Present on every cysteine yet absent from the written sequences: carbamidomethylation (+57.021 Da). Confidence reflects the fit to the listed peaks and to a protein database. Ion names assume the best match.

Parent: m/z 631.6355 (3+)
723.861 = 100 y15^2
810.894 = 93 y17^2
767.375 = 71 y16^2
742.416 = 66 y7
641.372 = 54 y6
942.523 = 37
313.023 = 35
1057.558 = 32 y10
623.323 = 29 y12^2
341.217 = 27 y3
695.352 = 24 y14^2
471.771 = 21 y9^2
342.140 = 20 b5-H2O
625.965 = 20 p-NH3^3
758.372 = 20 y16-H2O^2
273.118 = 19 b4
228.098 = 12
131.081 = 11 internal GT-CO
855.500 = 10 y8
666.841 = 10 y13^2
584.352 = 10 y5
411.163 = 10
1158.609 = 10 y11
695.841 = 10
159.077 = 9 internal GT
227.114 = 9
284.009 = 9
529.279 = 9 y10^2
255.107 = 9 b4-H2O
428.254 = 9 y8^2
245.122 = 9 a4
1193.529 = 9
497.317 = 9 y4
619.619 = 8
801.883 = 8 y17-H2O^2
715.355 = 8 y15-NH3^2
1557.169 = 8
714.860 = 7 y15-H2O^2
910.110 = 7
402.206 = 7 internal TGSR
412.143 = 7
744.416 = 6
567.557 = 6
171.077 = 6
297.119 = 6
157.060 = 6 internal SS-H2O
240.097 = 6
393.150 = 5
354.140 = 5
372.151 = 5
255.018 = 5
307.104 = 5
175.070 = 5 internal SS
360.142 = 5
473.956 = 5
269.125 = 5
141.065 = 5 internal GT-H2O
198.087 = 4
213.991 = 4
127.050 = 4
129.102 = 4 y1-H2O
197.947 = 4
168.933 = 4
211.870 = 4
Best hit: GGGTSSGGSSTN(+0.98)SLTGSRPPK, almost certain
Theoretical neutral mass: 1891.8872 Da; Precursor error: -1.3 ppm; Matched intensity: 75%; Bond coverage: 15 of 20; Protein: Early estrogen-induced gene 1 protein (EEIG1, Q5T9C2); Organism: Homo sapiens; Measured neutral mass: 1891.885 Da; Stretches of unproven order: G1-T4, P19-K21

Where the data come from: The sample was sourced from Homo sapiens. For digestion, trypsin was used. Fragmentation method: HCD.